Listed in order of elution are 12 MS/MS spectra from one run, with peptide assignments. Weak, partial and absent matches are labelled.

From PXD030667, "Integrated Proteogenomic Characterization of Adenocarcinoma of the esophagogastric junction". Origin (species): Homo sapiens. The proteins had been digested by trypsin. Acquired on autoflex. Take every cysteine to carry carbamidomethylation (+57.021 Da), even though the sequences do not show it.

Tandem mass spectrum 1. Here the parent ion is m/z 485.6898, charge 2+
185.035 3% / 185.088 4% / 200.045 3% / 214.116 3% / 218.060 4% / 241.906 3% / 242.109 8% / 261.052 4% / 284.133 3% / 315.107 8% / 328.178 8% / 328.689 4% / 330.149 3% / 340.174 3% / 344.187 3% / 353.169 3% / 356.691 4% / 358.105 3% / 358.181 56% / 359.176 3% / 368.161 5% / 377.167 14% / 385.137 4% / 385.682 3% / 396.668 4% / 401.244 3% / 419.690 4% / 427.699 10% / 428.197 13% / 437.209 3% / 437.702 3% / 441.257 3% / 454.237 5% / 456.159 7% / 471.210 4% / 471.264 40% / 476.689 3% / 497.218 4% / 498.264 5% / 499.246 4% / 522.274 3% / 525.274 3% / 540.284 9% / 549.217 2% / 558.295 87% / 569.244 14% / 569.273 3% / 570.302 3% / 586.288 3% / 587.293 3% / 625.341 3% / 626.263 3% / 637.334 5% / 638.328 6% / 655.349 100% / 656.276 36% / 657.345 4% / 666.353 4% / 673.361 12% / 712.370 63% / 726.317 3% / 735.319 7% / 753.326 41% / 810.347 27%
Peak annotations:
y4 456.159
y5 569.244
y6 656.276
y7 753.326
y7++ 377.167
y8 810.347
b2 218.060
b3 315.107
y4-H3PO4 358.181
y5-H3PO4 471.264
y6-H3PO4 558.295
y7-H3PO4 655.349
y7-H2O 735.319
y7-H3PO4++ 328.178
y7-H2O++ 368.161
y8-H3PO4 712.370
y8-H3PO4++ 356.691
y8-H2O++ 396.668
b5-H2O 497.218
parent-H2O++ 476.689
Proposed sequence: CGPSLGS(ph)GR
Confidence: 0.99
Lower-ranked matches: -
Monoisotopic mass: 969.3739 Da
Precursor error: -9.1 ppm
Protein's organism: Homo sapiens

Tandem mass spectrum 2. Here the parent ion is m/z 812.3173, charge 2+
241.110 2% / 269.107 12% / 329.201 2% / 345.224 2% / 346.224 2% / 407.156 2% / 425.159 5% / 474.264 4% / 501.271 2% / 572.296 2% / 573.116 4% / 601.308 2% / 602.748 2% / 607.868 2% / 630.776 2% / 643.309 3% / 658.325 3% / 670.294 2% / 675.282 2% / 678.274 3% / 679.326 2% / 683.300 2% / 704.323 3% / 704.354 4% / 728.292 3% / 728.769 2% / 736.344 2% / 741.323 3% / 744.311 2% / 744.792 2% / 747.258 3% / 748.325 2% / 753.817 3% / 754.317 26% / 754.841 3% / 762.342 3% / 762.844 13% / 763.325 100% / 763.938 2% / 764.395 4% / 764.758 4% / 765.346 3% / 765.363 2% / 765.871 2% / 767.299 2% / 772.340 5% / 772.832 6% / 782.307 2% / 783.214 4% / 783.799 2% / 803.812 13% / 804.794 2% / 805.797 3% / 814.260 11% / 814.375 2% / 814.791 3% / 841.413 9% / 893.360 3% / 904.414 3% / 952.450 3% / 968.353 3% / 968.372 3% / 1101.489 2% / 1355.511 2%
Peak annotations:
y3 345.224
y4 474.264
y6 704.354
y7 841.413
y9 1101.489
y11 1355.511
y11++ 678.274
b2 269.107
b6 783.214
y8-H2O 952.450
b4-H3PO4 425.159
a2 241.110
parent-H3PO4++ 763.325
parent-NH3++ 803.812
Proposed sequence: HMSS(ph)MEHTEEGLR
Confidence: 0.70
Lower-ranked matches: HMS(ph)SMEHTEEGLR [0.30]
The doubt is over which residue is modified.
Protein's organism: Homo sapiens

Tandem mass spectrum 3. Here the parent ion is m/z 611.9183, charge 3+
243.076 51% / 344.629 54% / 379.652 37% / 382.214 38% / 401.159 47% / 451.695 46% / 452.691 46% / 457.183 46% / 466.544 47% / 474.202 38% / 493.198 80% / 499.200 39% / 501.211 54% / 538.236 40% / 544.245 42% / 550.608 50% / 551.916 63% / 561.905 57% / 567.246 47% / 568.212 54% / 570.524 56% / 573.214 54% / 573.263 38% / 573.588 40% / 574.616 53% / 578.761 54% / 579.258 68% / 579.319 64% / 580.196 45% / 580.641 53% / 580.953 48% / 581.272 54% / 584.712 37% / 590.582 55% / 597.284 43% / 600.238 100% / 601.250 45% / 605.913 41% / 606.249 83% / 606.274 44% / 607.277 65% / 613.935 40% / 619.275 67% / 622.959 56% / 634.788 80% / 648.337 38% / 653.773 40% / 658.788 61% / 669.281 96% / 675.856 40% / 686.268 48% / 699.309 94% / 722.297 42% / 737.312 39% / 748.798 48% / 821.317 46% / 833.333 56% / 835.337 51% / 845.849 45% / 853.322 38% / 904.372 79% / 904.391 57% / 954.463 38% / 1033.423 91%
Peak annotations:
y5 579.319
y7 833.333
y8 904.391
y8++ 452.691
y9 1033.423
y11++ 653.773
y12++ 722.297
y14++ 853.322
b5++ 344.629
b8++ 501.211
y6-H3PO4 648.337
b7-NH3++ 457.183
b14-H2O++ 835.337
parent-H3PO4+++ 579.258
parent-H2O+++ 605.913
parent-NH3+++ 606.249
internal-CLEA 474.202
Proposed sequence: KDM(ox)HCLEASS(ph)PTFSK
Confidence: 0.80
Lower-ranked matches: KDM(ox)HCLEAS(ph)SPTFSK [0.10]; KDM(ox)HCLEASSPTFS(ph)K [0.05]
The doubt is over which residue is modified.
Protein's organism: Homo sapiens

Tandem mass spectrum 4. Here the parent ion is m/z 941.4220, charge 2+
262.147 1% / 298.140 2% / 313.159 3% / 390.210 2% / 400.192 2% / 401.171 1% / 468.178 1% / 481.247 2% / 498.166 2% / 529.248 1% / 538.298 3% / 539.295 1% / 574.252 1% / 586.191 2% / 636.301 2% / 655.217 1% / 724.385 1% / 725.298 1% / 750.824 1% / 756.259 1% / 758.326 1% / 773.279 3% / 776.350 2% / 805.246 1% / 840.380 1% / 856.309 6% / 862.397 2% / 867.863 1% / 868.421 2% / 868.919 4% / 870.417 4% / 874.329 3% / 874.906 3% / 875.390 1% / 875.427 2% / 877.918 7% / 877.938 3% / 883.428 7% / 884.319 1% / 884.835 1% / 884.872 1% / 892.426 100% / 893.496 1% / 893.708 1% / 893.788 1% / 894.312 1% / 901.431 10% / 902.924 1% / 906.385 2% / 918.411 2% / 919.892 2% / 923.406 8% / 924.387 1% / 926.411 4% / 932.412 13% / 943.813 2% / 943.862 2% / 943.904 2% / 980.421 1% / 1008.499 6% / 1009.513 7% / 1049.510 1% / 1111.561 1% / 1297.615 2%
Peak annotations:
y4 538.298
y9 1008.499
y12 1297.615
b4 498.166
b7 773.279
b8 874.329
b3-H3PO4 313.159
b4-H3PO4 400.192
b6-H3PO4 574.252
b6-NH3 655.217
b7-NH3 756.259
b8-H3PO4 776.350
b8-H2O 856.309
parent-H3PO4++ 892.426
parent-H2O++ 932.412
Proposed sequence: RSS(ph)SSSTTPTSANSLYR
Confidence: 0.35
Lower-ranked matches: RS(ph)SSSSTTPTSANSLYR [0.30]; RSSS(ph)SSTTPTSANSLYR [0.20]; other [0.15]
The doubt is over which residue is modified.
Protein's organism: Homo sapiens

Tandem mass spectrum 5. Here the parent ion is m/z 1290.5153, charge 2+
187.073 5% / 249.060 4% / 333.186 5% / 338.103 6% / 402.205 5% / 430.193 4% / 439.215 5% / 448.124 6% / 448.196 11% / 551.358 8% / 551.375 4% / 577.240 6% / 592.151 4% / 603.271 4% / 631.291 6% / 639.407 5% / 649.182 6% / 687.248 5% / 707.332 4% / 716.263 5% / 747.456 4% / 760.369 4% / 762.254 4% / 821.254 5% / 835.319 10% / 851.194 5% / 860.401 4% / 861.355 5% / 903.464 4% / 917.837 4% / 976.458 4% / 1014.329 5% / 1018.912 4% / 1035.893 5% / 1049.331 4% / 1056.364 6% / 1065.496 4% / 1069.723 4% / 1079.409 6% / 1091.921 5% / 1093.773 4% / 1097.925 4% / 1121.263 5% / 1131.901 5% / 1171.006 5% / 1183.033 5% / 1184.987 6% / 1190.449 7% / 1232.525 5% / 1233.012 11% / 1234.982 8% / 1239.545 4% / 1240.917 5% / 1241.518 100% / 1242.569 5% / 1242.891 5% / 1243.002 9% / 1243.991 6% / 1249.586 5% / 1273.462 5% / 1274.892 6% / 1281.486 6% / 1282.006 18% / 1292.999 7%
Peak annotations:
y4 448.196
y5 577.240
y7 835.319
y9 1079.409
b5 551.375
y4-H2O 430.193
b11-H2O 1239.545
parent-H3PO4++ 1241.518
parent-H2O++ 1281.486
parent-NH3++ 1282.006
Proposed sequence: RLPALSHS(ph)EGEEDEDEEEDEGK
Confidence: 0.35
Lower-ranked matches: RLPALS(ph)HSEGEEDEDEEEDEGK [0.25]; other [0.40]
The doubt is over which residue is modified.

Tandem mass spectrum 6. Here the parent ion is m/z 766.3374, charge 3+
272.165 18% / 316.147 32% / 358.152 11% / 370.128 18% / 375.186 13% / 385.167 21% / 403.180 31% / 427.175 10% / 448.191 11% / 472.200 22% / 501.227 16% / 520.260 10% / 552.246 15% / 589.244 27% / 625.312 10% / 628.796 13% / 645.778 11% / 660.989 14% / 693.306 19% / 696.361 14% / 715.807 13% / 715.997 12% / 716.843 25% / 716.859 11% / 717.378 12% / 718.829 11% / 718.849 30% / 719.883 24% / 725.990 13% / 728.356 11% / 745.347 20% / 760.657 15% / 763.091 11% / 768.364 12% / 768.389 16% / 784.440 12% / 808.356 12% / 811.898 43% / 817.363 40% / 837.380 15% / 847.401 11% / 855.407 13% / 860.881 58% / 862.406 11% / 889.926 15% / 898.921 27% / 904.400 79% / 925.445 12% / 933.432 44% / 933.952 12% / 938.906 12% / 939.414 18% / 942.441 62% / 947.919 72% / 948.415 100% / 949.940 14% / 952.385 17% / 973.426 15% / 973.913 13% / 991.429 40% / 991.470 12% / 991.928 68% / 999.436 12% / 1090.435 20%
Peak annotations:
y6 728.356
y7++ 448.191
y8 952.385
y13++ 745.347
y15++ 817.363
y16++ 860.881
y17++ 904.400
y18++ 947.919
y19++ 991.429
b3 316.147
b4 403.180
y9-H3PO4 991.470
y13-H3PO4++ 696.361
y15-H3PO4++ 768.389
y15-H2O++ 808.356
y16-H3PO4++ 811.898
y17-H3PO4++ 855.407
y18-H3PO4++ 898.921
y18-H2O++ 938.906
y18-NH3++ 939.414
y19-H3PO4++ 942.441
b4-H2O 385.167
b5-H2O 472.200
a4 375.186
parent-NH3+++ 760.657
y18++ 13C 948.415
y19++ 13C 991.928
Proposed sequence: SDLSSSSGSLSLSHGS(ph)SSLEHR
Confidence: 0.55
Lower-ranked matches: SDLSSSSGSLSLSHGSSS(ph)LEHR [0.15]; SDLSSSSGSLSLSHGSS(ph)SLEHR [0.15]; other [0.15]
The doubt is over which residue is modified.
Protein's organism: Homo sapiens

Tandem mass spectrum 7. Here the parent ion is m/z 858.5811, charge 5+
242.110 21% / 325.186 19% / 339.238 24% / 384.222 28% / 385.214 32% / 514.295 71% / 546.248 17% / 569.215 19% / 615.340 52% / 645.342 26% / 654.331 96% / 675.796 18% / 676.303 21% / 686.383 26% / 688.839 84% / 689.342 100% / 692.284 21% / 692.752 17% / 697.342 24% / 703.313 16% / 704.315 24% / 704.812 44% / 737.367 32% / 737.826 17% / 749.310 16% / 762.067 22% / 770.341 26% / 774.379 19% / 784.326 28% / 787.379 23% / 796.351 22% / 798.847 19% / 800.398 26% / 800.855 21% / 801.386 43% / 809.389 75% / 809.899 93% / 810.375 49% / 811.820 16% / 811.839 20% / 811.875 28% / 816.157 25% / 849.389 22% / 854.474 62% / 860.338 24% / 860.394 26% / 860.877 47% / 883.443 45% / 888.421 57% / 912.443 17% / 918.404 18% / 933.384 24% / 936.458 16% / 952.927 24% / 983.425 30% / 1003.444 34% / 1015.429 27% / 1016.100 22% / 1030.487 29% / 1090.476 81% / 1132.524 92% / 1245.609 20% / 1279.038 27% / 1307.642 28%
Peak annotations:
y3 385.214
y5 645.342
y6 774.379
y7 888.421
y8 1003.444
y9 1090.476
y11++ 675.796
y12++ 704.315
y16++ 933.384
y26+++ 1015.429
b4 384.222
b7 697.342
b10 912.443
b12 1132.524
b13 1245.609
b26+++ 918.404
internal-PLK 339.238
y11++ 13C 676.303
Proposed sequence: SKPAPSESAGYGIPLKDGDEKT(ph)DEEAEGPYSDNEM(ox)LTHK
Confidence: 0.85
Lower-ranked matches: other [0.15]
Monoisotopic mass: 4287.8679 Da
Precursor error: +0.3 ppm
Protein's organism: Homo sapiens

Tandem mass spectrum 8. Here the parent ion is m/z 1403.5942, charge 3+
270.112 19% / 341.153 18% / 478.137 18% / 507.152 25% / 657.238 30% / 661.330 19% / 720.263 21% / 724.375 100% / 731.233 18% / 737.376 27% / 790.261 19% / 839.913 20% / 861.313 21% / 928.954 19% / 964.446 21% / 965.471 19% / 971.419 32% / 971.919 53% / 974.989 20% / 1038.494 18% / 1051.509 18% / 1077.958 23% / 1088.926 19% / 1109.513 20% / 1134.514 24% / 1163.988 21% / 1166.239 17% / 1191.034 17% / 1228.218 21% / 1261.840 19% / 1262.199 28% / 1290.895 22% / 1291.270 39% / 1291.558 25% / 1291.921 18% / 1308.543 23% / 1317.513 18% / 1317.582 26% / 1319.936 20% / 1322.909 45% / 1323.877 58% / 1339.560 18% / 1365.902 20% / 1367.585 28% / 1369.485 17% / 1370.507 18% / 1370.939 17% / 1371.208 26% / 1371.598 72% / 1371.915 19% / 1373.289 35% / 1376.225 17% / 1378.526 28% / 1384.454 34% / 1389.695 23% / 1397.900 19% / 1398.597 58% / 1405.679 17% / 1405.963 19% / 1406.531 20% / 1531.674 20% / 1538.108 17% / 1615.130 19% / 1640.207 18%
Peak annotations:
y3 270.112
y4 341.153
y8 724.375
y11 1109.513
y18++ 971.419
y29++ 1531.674
b4 507.152
b7 790.261
b8 861.313
b30++ 1615.130
y13-NH3 1308.543
parent-H3PO4+++ 1370.939
parent-NH3+++ 1397.900
y18++ 13C 971.919
Proposed sequence: NQPS(ph)PDAAASQTQTSPAHPSVDPCTEESEEQQAQLAAGGH
Confidence: 0.55
Lower-ranked matches: other [0.45]

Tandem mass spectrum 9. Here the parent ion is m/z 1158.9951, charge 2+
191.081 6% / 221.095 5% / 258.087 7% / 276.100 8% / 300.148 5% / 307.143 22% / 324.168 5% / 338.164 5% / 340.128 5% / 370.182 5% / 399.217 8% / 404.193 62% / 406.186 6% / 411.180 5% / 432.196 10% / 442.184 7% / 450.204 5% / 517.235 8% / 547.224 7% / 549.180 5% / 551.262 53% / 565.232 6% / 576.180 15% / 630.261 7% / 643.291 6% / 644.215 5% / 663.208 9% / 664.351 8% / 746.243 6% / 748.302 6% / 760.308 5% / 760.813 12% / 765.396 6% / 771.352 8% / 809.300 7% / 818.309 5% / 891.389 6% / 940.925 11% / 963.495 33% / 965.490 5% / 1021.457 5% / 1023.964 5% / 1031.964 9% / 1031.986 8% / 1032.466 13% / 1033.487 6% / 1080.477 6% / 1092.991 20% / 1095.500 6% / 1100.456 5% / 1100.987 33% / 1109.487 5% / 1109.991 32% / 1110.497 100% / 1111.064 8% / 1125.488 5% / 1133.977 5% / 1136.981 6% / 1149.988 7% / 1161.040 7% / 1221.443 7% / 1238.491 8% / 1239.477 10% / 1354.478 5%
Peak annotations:
y2 307.143
y3 404.193
y4 551.262
y5 664.351
y6 765.396
y8 963.495
y19++ 1031.964
b5 576.180
b6 663.208
b13 1354.478
b6-H3PO4 565.232
b7-H2O 746.243
b12-H2O 1221.443
b16-H2O++ 818.309
parent-H3PO4++ 1109.991
parent-H2O++ 1149.988
y19++ 13C 1032.466
Proposed sequence: SS(ph)PSHSTTSGETDPTTIFPCK
Confidence: 0.60
Lower-ranked matches: S(ph)SPSHSTTSGETDPTTIFPCK [0.30]; SSPS(ph)HSTTSGETDPTTIFPCK [0.10]
The doubt is over which residue is modified.
Protein's organism: Homo sapiens

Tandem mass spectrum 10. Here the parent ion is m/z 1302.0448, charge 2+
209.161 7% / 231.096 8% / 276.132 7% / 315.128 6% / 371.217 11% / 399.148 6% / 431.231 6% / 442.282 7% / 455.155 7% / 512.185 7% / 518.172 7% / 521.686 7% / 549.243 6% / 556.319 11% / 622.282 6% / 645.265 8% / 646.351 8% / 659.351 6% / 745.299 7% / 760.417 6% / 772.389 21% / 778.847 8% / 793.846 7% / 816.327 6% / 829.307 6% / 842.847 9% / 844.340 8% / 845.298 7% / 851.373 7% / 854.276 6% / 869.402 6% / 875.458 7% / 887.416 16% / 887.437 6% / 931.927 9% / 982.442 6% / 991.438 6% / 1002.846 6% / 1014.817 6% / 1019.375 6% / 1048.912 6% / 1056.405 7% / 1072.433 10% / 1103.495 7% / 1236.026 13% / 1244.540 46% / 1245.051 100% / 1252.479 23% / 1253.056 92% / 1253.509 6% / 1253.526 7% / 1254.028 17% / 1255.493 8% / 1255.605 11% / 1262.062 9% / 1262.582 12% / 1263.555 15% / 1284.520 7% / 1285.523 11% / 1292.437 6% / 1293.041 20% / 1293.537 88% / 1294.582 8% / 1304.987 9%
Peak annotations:
y4 442.282
y5 556.319
y7 772.389
y8 887.416
y10 1103.495
y14++ 842.847
b2 276.132
y8-H2O 869.402
y11-H2O 1252.479
y14-H3PO4++ 793.846
y15-H3PO4++ 851.373
parent-H3PO4++ 1253.056
parent-H2O++ 1293.041
parent-NH3++ 1293.537
Proposed sequence: QFSIQAEDERES(ph)TDDESNPLGR
Confidence: 0.85
Lower-ranked matches: QFSIQAEDEREST(ph)DDESNPLGR [0.05]
The doubt is over which residue is modified.
Monoisotopic mass: 2602.0820 Da
Precursor error: -2.7 ppm
Protein's organism: Homo sapiens

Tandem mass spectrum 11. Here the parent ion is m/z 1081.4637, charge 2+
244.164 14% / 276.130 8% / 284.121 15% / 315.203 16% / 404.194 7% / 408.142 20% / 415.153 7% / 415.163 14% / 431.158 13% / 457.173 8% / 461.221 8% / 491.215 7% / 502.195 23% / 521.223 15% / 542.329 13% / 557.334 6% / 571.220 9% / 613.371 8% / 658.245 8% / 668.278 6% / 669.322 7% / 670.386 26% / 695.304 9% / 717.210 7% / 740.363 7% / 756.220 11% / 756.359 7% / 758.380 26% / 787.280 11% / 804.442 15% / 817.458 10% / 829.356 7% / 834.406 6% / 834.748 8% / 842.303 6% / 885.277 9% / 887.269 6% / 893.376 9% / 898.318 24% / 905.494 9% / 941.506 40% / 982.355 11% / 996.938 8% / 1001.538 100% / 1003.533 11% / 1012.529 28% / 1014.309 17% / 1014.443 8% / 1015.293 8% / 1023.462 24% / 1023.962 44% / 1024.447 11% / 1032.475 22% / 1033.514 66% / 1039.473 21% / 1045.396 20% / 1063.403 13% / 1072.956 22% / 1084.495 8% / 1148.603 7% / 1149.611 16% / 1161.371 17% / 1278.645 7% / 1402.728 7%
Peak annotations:
y2 244.164
y3 315.203
y5 542.329
y6 613.371
y7 670.386
y8 817.458
y10 1001.538
y11 1148.603
b3 284.121
b4 415.163
b5 502.195
b7 756.220
b8 885.277
b9 1014.309
b10 1161.371
y19-H3PO4++ 996.938
b6-H2O 571.220
b7-H3PO4 658.245
b8-H3PO4 787.280
b10-H3PO4 1063.403
parent-H3PO4++ 1032.475
parent-NH3++ 1072.956
internal-FGAQ 404.194
internal-PDMS 431.158
Proposed sequence: APDMSSS(ph)EEFPSFGAQVAPK
Confidence: 0.55
Lower-ranked matches: APDMSS(ph)SEEFPSFGAQVAPK [0.40]
The doubt is over which residue is modified.
Protein's organism: Homo sapiens

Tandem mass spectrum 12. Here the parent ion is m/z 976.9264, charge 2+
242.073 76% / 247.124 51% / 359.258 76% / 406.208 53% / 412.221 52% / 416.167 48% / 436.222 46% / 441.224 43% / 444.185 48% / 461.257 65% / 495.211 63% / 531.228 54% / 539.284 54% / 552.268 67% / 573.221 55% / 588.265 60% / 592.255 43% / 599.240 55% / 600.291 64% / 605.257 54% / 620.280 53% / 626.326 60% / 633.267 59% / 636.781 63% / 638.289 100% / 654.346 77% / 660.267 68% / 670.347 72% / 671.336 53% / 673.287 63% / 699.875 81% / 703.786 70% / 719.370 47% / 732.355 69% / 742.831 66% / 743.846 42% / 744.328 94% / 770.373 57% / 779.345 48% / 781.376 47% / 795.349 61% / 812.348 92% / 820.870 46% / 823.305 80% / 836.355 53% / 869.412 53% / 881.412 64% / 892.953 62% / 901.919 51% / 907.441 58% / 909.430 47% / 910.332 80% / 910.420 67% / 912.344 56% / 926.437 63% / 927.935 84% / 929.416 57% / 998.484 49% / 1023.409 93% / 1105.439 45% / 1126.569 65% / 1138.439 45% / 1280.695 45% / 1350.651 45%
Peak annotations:
y7 823.305
y8 910.332
y9 1023.409
y6-H3PO4 638.289
y8-H3PO4 812.348
b5-NH3 599.240
parent-H3PO4++ 927.935
Proposed sequence: MLENQNSLLSSSS(ph)GMFK
Confidence: 0.65
Lower-ranked matches: MLENQNSLLSSS(ph)SGMFK [0.20]; other [0.15]
The doubt is over which residue is modified.
Protein's organism: Homo sapiens